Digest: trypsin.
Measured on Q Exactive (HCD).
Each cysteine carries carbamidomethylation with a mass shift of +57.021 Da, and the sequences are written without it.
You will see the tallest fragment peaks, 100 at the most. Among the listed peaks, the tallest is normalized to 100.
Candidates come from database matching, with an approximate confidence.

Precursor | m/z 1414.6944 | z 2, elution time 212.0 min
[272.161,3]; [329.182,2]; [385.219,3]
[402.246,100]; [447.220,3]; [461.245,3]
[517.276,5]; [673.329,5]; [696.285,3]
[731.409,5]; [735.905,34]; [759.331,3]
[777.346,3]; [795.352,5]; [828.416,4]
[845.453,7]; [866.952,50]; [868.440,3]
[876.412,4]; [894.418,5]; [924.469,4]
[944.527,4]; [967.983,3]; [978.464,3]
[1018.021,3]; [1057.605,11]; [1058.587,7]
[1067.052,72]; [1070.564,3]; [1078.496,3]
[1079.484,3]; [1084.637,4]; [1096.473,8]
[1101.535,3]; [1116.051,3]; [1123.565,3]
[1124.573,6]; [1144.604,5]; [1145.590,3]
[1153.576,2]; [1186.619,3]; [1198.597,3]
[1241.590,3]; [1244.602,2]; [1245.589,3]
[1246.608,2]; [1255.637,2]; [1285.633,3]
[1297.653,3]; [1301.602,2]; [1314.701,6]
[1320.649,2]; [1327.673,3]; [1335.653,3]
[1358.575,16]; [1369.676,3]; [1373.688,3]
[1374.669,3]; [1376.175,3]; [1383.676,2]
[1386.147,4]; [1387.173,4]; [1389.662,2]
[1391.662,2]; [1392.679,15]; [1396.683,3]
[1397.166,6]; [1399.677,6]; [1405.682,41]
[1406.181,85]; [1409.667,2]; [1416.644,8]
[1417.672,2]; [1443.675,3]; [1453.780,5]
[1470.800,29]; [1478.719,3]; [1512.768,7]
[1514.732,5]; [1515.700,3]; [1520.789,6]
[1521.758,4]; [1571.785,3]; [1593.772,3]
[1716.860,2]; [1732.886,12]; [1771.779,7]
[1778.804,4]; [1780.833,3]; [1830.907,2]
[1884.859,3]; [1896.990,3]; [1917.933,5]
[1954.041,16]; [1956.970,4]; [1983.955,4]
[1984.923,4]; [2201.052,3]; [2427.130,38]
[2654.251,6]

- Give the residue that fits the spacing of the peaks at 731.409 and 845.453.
  That is a gap of 114.044, so it matches asparagine (N) (residue mass 114.043).

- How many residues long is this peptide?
  Peptide length = 25 residues.

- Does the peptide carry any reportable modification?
  No reportable modification.

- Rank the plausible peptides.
  ASTSSFDVVSDFDRQELVNTLDQVR, near certain

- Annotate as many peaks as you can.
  [(329.182, "internal NTL"), (385.219, "y3-NH3"), (402.246, "y3"), (517.276, "y4"), (696.285, "b7"), (731.409, "y6"), (735.905, "y12++"), (777.346, "b8-H2O"), (795.352, "b8"), (828.416, "y7-NH3"), (845.453, "y7"), (866.952, "y14++"), (876.412, "b9-H2O"), (894.418, "b9"), (924.469, "y15++"), (944.527, "y8"), (967.983, "y16++"), (1057.605, "y9"), (1067.052, "y18++"), (1096.473, "b11"), (1116.051, "y19-NH3++"), (1124.573, "y19++"), (1314.701, "y11"), (1335.653, "y23++"), (1358.575, "b13"), (1405.682, "precursor-H2O++"), (1406.181, "precursor-NH3++"), (1453.780, "y12-NH3"), (1470.800, "y12"), (1732.886, "y14"), (1771.779, "b16"), (1830.907, "y15-NH3"), (1884.859, "b17"), (1917.933, "y16-NH3"), (1983.955, "b18"), (2427.130, "b22"), (2654.251, "b24")]